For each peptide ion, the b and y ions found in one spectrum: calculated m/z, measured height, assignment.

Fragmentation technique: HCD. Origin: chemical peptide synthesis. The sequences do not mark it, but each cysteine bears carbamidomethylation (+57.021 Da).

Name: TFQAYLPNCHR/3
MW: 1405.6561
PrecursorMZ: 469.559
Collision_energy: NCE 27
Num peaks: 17
175.12 8 y1+
249.12 22 b2+
312.18 4 y2+
342.16 49 y5++
377.18 7 b3+
398.70 17 y6++
472.21 4 y3+
480.23 5 y7++
515.75 12 y8++
579.78 7 y9++
586.25 10 y4+
611.28 36 b5+
653.31 4 y10++
683.30 100 y5+
796.39 15 y6+
959.45 16 y7+
1030.49 5 y8+

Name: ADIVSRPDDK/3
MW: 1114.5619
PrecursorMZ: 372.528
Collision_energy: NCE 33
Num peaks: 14
147.11 49 y1+
187.07 33 b2+
262.14 76 y2+
300.16 2 b3+
315.66 1 y5++
359.18 15 y6++
377.17 4 y3+
408.71 41 y7++
465.26 8 y8++
474.22 20 y4+
522.77 3 y9++
630.32 8 y5+
717.35 100 y6+
816.42 84 y7+

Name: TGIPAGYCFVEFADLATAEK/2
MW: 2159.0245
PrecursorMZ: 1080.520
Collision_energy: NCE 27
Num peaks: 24
147.11 14 y1+
272.16 6 b3+
276.16 22 y2+
347.19 36 y3+
440.25 26 b5+
448.24 65 y4+
497.27 21 b6+
519.28 51 y5+
632.36 55 y6+
660.34 37 b7+
747.39 38 y7+
818.43 44 y8+
820.37 18 b8+
832.39 5 y14++
944.94 100 y17++
965.49 66 y9+
1066.50 23 b10+
1094.54 99 y10+
1193.60 52 y11+
1340.67 58 y12+
1500.70 100 y13+
1528.68 10 b14+
1663.77 26 y14+
1720.79 34 y15+